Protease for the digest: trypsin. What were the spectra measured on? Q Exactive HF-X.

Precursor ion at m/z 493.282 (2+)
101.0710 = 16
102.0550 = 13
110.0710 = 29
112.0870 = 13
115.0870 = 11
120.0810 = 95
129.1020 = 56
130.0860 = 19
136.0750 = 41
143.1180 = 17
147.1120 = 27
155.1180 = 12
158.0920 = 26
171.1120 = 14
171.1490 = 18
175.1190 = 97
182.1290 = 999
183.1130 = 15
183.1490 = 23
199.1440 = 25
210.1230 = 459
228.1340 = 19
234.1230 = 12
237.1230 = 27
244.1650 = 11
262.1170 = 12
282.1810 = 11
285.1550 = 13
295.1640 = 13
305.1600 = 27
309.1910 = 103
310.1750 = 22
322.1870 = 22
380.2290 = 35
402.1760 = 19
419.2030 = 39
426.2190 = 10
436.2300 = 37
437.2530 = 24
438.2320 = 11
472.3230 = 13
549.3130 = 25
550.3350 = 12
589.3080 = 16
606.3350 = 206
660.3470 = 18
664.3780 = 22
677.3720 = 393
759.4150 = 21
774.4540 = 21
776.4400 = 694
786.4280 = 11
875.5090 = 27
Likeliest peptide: no confident match
Precursor neutral mass: 984.549 Da